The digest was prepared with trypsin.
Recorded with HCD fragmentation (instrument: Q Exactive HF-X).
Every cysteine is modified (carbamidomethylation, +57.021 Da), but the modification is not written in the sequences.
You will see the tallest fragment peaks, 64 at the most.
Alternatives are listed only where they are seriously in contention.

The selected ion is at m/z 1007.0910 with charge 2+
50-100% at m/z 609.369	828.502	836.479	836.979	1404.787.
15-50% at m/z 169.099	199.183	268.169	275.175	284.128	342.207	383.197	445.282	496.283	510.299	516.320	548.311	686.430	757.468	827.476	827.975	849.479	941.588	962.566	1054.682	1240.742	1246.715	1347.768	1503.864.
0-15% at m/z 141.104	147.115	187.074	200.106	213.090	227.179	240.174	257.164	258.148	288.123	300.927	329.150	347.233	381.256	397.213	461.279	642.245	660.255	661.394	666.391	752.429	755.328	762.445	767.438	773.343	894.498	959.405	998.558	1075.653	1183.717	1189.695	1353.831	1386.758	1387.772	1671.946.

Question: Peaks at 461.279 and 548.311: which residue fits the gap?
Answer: They sit 87.032 apart, and that matches serine (S) (residue mass 87.032).

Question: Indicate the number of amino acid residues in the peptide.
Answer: Length: 20 residues.

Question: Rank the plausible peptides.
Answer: LLDPAVGTGNLLSTISNSLK (confidence 90%)

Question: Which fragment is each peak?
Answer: PA-CO internal = 141.104; y1+ = 147.115; PA internal = 169.099; a2+ = 199.183; DP internal = 213.090; b2+ = 227.179; VGT internal = 258.148; PAV internal = 268.169; DPA internal = 284.128; b3+ = 342.207; y3+ = 347.233; DPAV internal = 383.197; LDPA internal = 397.213; y4+ = 461.279; b5+ = 510.299; y5+ = 548.311; b6+ = 609.369; y6+ = 661.394; b7+ = 666.391; y15++ = 752.429; y7+ = 762.445; b8+ = 767.438; y17-H2O++ = 827.476; y17-H2O++ isotope = 827.975; y17++ = 836.479; y17++ isotope = 836.979; y8+ = 849.479; y9+ = 962.566; precursor-NH3++ = 998.558; y10+ = 1075.653; y11+ = 1189.695; y12+ = 1246.715; y13+ = 1347.768; y14-NH3+ = 1387.772; y14+ = 1404.787; y15+ = 1503.864; y17+ = 1671.946